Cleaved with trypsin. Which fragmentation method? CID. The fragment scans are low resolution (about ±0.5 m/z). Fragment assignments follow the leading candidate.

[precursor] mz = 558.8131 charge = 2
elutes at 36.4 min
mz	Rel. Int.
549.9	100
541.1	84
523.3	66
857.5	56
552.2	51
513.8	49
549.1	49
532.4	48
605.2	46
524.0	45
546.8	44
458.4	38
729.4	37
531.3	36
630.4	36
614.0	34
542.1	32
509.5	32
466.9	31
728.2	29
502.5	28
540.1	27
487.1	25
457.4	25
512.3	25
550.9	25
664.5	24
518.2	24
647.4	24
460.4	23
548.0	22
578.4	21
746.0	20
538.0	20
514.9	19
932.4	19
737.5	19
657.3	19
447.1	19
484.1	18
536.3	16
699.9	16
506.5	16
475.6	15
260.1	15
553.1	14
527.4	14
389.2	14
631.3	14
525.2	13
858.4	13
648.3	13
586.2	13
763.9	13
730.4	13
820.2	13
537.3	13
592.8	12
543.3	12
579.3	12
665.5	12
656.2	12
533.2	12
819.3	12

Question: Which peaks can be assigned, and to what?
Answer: 260.1 -> b2; 389.2 -> y3; 460.4 -> y4; 487.1 -> b4; 509.5 -> y9^2; 531.3 -> y5; 549.9 -> parent-H2O^2; 586.2 -> b5; 630.4 -> y6; 631.3 -> y6+i; 657.3 -> b6; 728.2 -> b7; 729.4 -> y7; 730.4 -> y7+i; 857.5 -> y8; 858.4 -> y8+i

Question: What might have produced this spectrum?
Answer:
* VC(+57.02)QVVAATLR [0.99]

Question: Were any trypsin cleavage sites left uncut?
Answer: No.

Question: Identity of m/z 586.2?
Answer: At m/z 586.2 the ion is b5, which denotes the first 5 residues (VCQVV), charge 1+.

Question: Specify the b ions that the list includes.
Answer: b2, b4, b5, b6 and b7.

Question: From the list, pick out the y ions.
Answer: y3, y4, y5, y6, y7, y8 and y9.